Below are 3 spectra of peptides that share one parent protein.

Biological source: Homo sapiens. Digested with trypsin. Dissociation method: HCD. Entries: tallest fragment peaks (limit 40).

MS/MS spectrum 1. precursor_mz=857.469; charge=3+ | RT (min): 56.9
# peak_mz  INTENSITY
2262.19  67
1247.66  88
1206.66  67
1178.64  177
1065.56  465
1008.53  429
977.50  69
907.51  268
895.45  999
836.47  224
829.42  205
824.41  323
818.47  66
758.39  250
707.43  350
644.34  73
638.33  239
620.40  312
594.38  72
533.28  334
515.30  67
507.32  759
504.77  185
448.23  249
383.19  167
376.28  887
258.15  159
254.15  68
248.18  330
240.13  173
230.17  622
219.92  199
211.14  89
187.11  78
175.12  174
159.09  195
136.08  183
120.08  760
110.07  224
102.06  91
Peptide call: (tmt)-GYTSWAIGLSVADLAESIMK(tmt), probability 99%
Fragment matches: immonium E at 102.06; immonium Y at 136.08; immonium W at 159.09; internal-SV at 187.11; intact tag at 230.17; internal-GLS-H2O at 240.13; internal-GLS at 258.15; y1 at 376.28; y2 at 507.32; y3 at 620.40; b4 at 638.33; y4 at 707.43; y5-H2O at 818.47; b5 at 824.41; y5 at 836.47; b6 at 895.45; y6 at 907.51; b7 at 1008.53; b8 at 1065.56; b9 at 1178.64; y9 at 1206.66; b10-H2O at 1247.66

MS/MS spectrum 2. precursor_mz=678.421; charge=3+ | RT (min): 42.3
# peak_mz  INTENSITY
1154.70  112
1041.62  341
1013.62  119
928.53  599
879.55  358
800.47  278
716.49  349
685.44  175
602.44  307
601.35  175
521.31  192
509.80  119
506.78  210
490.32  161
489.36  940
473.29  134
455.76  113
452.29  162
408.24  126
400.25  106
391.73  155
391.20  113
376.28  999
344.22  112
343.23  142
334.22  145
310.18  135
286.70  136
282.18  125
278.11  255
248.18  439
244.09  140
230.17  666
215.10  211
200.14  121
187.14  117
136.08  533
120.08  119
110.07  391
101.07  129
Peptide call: (ac)-ATLK(tmt)DQLIYNLLK(tmt), probability 99%
Fragment matches: immonium Q at 101.07; immonium Y at 136.08; b2 at 215.10; intact tag at 230.17; internal-DQ at 244.09; internal-YN at 278.11; b3-H2O at 310.18; b4-H2O²⁺ at 334.22; b4²⁺ at 343.23; y1 at 376.28; internal-IYN at 391.20; b5-H2O²⁺ at 391.73; b6-H2O²⁺ at 455.76; internal-K(tmt)D at 473.29; y2 at 489.36; b7²⁺ at 521.31; internal-K(tmt)DQ at 601.35; y3 at 602.44; b4 at 685.44; y4 at 716.49; b5 at 800.47; y5 at 879.55; b6 at 928.53; a7 at 1013.62; b7 at 1041.62; b8 at 1154.70

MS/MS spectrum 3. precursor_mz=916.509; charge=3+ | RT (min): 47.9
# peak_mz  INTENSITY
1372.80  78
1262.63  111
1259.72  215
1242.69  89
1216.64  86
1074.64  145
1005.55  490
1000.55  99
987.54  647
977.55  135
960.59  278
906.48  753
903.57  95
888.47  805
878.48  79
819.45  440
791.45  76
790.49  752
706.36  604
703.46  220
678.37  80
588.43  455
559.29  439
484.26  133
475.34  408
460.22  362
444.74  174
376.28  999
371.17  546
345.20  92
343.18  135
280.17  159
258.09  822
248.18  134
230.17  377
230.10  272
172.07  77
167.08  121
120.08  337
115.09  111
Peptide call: (tmt)-DDVFLSVPC(cam)ILGQNGISDLVK(tmt), probability 99%
Fragment matches: immonium F at 120.08; internal-NG at 172.07; internal-PC(cam)-CO at 230.10; intact tag at 230.17; internal-PC(cam) at 258.09; b1 at 345.20; internal-PC(cam)I at 371.17; y1 at 376.28; b2 at 460.22; y2 at 475.34; internal-PC(cam)IL at 484.26; b3 at 559.29; y3 at 588.43; a4 at 678.37; y4 at 703.46; b4 at 706.36; y5 at 790.49; a5 at 791.45; b5 at 819.45; a6 at 878.48; b6-H2O at 888.47; y6 at 903.57; b6 at 906.48; y7 at 960.59; a7 at 977.55; b7-H2O at 987.54; b7 at 1005.55; y8 at 1074.64; y10-NH3 at 1242.69; y10 at 1259.72; b9 at 1262.63; y11 at 1372.80

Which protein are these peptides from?
L-lactate dehydrogenase A chain (LDHA, P00338).

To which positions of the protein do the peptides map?
ATLKDQLIYNLLK (2-14), GYTSWAIGLSVADLAESIMK (246-265), DDVFLSVPCILGQNGISDLVK (285-305).

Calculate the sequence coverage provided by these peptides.
54 out of 332 residues (16%).